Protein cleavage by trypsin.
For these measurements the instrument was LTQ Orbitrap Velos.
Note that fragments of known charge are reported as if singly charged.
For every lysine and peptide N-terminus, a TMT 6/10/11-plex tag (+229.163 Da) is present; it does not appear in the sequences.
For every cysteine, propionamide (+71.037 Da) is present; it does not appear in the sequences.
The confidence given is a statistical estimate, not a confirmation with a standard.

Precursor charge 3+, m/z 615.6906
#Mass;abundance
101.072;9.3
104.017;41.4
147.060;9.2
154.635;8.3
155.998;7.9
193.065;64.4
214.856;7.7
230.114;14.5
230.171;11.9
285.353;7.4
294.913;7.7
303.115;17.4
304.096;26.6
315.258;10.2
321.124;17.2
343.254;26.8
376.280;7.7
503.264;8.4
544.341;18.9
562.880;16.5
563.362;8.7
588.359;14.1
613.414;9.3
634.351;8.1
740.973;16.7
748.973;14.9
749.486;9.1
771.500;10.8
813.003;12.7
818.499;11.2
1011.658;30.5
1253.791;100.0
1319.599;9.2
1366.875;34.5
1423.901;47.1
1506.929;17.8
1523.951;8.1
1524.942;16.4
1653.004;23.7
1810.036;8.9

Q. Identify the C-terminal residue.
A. The residue is cysteine (C).

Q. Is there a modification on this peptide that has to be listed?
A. No modifications to list.

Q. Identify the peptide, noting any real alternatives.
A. LPVKDLELGTQC, probability 0.99

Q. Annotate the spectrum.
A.
- 193.065: y1
- 321.124: y2
- 343.254: b1
- 1011.658: b5
- 562.880: b6^2+
- 1253.791: b7
- 1366.875: b8
- 1423.901: b9
- 1524.942: b10
- 1653.004: b11
- 303.115: y2-18
- 304.096: y2-17
- 1506.929: b10-18
- 818.499: b11-17^2+
- 315.258: a1
- 230.114: int TQ
- 101.072: imm(Q)
- 230.171: tag ion

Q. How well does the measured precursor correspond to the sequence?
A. The error is +0.9 ppm, given a calculated m/z of 615.6900.

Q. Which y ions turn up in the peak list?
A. y1 and y2.

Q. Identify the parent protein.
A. Sodium- and chloride-dependent glycine transporter 2 (Slc6a5, Q761V0), residues 788 to 799.

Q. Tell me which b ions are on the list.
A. b1, b5, b6, b7, b8, b9, b10 and b11.